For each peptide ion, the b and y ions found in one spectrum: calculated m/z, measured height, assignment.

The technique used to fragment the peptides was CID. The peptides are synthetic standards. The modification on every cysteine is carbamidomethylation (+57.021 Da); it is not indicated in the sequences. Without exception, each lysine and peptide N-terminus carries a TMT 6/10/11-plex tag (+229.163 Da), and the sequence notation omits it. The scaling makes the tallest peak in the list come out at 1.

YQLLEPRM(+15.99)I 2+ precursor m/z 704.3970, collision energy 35
532.2912/0.600 y4
565.3320/0.150 b7^2
634.3762/0.050 b3
638.8497/0.100 b8^2
747.4603/0.100 b4
876.5028/1.000 b5

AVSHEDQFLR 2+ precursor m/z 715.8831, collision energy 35
288.2030/0.020 y2
301.2073/0.170 b1
377.2083/0.020 b5^2
400.2757/0.170 b2
434.7217/0.040 b6^2
435.2714/0.060 y3
472.7329/0.020 y7^2
487.3078/0.110 b3
498.7510/0.270 b7^2
516.2489/0.020 y8^2
563.3300/1.000 y4
565.7831/0.070 y9^2
572.2852/0.210 b8^2
624.3667/0.120 b4
628.8273/0.070 b9^2
678.3569/0.250 y5
753.4092/0.190 b5
807.3995/0.090 y6
868.4362/0.920 b6
944.4584/0.120 y7
996.4948/0.070 b7
1031.4905/0.230 y8
1130.5588/0.130 y9
1143.5632/0.060 b8
1256.6472/0.130 b9

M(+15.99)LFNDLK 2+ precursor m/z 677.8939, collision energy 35
359.7185/0.090 y4^2
376.2757/0.180 y1
377.2056/0.100 b1
489.3598/1.000 y2
490.2897/0.330 b2
604.3867/0.110 y3
637.3581/0.160 b3
718.4297/0.050 y4
751.4010/0.030 b4
865.4981/0.140 y5
866.4280/0.630 b5
978.5822/0.100 y6
979.5120/0.120 b6

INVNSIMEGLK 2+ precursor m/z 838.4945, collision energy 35
343.2543/0.160 b1
376.2757/0.470 y1
457.2972/0.200 b2
460.2778/0.010 y6^2
489.3598/0.090 y2
503.7939/0.020 y7^2
546.3813/0.440 y3
556.3656/0.170 b3
610.3495/0.030 y9^2
667.3710/0.030 y10^2
670.4086/0.200 b4
675.4238/0.190 y4
757.4406/0.210 b5
806.4644/1.000 y5
870.5247/0.150 b6
919.5484/0.130 y6
1001.5651/0.170 b7
1006.5804/0.180 y7
1120.6234/0.290 y8
1130.6077/0.330 b8
1187.6292/0.170 b9
1219.6918/0.150 y9
1300.7133/0.240 b10
1333.7347/0.310 y10

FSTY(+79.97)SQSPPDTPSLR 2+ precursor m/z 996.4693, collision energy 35
375.2350/0.010 y3
377.2386/0.100 b1
464.2707/0.050 b2
472.2878/0.150 y4
565.3184/0.030 b3
573.3355/1.000 y5
688.3624/0.040 y6
785.4152/0.070 y7
808.3480/0.030 b4
882.4680/0.680 y8
895.3800/0.030 b5
969.5000/0.250 y9
1023.4386/0.130 b6
1097.5586/0.020 y10
1110.4706/0.160 b7
1184.5906/0.060 y11
1207.5234/0.040 b8
1304.5762/0.020 b9
1419.6031/0.690 b10
1427.6202/0.020 y12
1520.6508/0.030 b11
1528.6680/0.040 y13
1615.7000/0.080 y14
1617.7035/0.010 b12
1817.8196/0.020 b14

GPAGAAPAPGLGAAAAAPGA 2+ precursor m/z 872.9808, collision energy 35
315.1663/0.020 y4
583.3401/0.020 b5
654.3773/0.060 b6
751.4300/1.000 b7
822.4671/0.110 b8
923.4945/0.050 y12
994.5316/0.010 y13
1089.6254/0.020 b11
1091.5844/0.030 y14
1162.6215/0.010 y15
1217.6840/0.020 b13
1359.7582/0.020 b15
1430.7953/0.060 b16
1501.8324/0.250 b17

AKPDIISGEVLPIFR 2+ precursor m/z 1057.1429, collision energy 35
532.3242/0.188 y4
645.4083/0.125 y5
658.4652/0.562 b2
685.4082/0.125 b9^2
734.9424/0.312 b10^2
744.4767/0.250 y6
791.4844/0.188 b11^2
840.0108/0.125 b12^2
870.5449/0.938 b4
873.5193/0.062 y7
896.5529/0.125 b13^2
907.0429/0.312 y14^2
930.5407/0.125 y8
970.0871/0.125 b14^2
983.6290/0.125 b5
1017.5728/0.312 y9
1096.7130/0.188 b6
1130.6569/0.188 y10
1240.7666/0.062 b8
1243.7408/1.000 y11
1358.7678/0.062 y12
1369.8091/0.250 b9
1455.8206/1.000 y13
1468.8776/0.125 b10
1581.9617/0.438 b11
1813.0785/0.125 y14
1939.1669/0.188 b14

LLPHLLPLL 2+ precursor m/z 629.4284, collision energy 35
245.1860/0.050 y2
342.2387/0.550 y3
343.2543/0.160 b1
345.7286/0.180 b4^2
402.2707/0.250 b5^2
455.3228/0.110 y4
456.3383/0.130 b2
458.8127/0.230 b6^2
507.3391/0.350 b7^2
553.3911/0.030 b3
563.8811/0.700 b8^2
568.4069/0.010 y5
690.4500/0.110 b4
802.5186/0.020 y7
803.5341/0.210 b5
915.6026/0.030 y8
916.6182/1.000 b6

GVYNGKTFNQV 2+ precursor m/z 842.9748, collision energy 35
287.1917/0.080 b1
386.2601/0.150 b2
483.2845/0.020 y6^2
539.3265/0.150 b6^2
549.3234/0.100 b3
589.8503/0.190 b7^2
608.3038/0.020 y5
663.3663/0.620 b4
720.3878/1.000 b5
784.4353/0.870 b10^2
965.5618/0.040 y6
1022.5832/0.190 y7
1077.6458/0.090 b6
1136.6261/0.140 y8
1178.6934/0.040 b7
1299.6895/0.240 y9
1325.7618/0.030 b8
1398.7579/0.030 y10
1439.8047/0.050 b9

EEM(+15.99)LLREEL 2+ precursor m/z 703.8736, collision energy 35
261.1445/0.010 y2
359.2128/0.190 b1
390.1871/0.010 y3
460.2495/0.100 y7^2
488.2554/0.380 b2
509.2837/0.310 b6^2
546.2882/0.130 y4
573.8049/0.290 b7^2
635.2908/0.120 b3
638.3262/1.000 b8^2
659.3723/0.100 y5
748.3749/0.190 b4
772.4564/0.080 y6
861.4589/0.260 b5
919.4918/0.230 y7
1048.5343/0.170 y8